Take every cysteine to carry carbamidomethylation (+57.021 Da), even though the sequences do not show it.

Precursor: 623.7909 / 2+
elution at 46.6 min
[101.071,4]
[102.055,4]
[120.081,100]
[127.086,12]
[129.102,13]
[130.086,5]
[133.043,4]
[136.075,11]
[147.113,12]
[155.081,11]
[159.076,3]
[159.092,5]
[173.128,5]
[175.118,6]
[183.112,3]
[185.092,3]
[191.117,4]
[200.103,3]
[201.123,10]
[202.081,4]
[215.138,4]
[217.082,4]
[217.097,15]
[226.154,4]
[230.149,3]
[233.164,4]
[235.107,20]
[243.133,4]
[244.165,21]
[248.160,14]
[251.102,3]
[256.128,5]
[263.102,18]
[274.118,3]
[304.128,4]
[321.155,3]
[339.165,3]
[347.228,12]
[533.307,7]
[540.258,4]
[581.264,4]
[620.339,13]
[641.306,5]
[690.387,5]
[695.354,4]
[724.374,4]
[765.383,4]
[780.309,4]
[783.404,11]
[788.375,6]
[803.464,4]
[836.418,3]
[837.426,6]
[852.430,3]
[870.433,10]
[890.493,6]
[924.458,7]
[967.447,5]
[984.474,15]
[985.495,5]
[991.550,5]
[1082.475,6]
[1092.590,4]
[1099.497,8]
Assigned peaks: 147.113 = y1 +K | 248.160 = y2 +T | 347.228 = y3 +V | 533.307 = y4 +W | 620.339 = y5 +S | 783.404 = y6 +Y | 870.433 = y7 +S | 984.474 = y8 +N | 1099.497 = y9 +D | 263.102 = b2 +FD | 129.102 = y1-H2O | 130.086 = y1-NH3 | 230.149 = y2-H2O | 852.430 = y7-H2O | 967.447 = y8-NH3 | 235.107 = a2 | 173.128 = internal VT-CO | 183.112 = internal VT-H2O | 201.123 = internal VT | 202.081 = internal NS | 251.102 = internal SY | 274.118 = internal SW | 120.081 = immonium F | 136.075 = immonium Y | 159.092 = immonium W
Matches: {"FDNSYSWVTK": 0.99}
Calculated monoisotopic mass: 1245.5666 Da; Precursor error: +0.5 ppm; Intensity explained: 60%; Bond coverage: 9 of 9; Source protein: SEC14-like protein 2 (LOC116288151, A0A6P8H2X2); Stretches of unproven order: none
Another precursor seems to contribute: GPTTSLTMTIPK/2 at m/z 623.84, with 155.081 = b2 | 244.165 = y2 | 256.128 = b3 | 690.387 = y6 | 803.464 = y7 | 890.493 = y8 | 991.550 = y9 | 1092.590 = y10

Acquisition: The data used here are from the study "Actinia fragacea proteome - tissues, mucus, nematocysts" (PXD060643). The sample was prepared from Actinia fragacea. Protease: trypsin. The instrument in this experiment was Q Exactive HF.